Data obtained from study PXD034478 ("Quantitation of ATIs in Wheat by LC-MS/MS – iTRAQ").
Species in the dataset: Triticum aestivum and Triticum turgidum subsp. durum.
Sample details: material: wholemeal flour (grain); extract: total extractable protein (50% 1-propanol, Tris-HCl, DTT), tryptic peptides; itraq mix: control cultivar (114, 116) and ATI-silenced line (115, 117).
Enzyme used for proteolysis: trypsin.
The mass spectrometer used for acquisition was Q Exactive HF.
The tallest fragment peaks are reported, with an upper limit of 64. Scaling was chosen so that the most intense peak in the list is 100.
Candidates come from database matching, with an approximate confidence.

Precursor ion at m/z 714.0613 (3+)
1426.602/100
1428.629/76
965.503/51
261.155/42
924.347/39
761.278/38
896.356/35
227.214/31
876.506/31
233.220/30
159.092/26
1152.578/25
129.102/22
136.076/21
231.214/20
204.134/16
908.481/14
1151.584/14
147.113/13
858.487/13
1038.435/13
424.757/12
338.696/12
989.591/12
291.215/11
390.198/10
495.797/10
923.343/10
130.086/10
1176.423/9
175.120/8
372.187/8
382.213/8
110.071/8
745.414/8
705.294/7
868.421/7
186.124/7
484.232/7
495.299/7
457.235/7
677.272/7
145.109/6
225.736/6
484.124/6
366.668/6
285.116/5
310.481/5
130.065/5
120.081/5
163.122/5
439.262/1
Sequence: (itraq4)-SK(itraq4)GDSLLWGGSLIEYAR
ID confidence: very strong
Other possibilities: none found
PTMs: an iTRAQ 4-plex tag on the N-terminus and an iTRAQ 4-plex tag on K2
Formula: C91[13C]6H154N24[15N]2O28
Monoisotopic mass: 2139.1568 Da
Mass error: +2.5 ppm
Share of listed intensity explained: 25%
Bonds covered: 8 of 16
Measured neutral mass: 2139.162 Da
Order not fixed by the main ion series: S1-D4, G10-L12, I13-A16
Fragment annotation:
- 136.076: imm Y
- 145.109: cleaved tag
- 159.092: imm W
- 175.120: y1
- 338.696: b4 2+
- 382.213: b5 2+
- 495.299: b7 2+
- 745.414: b12 2+
- 858.487: b6-H2O
- 876.506: b6
- 908.481: y8
- 965.503: y9
- 989.591: b7
- 1151.584: y10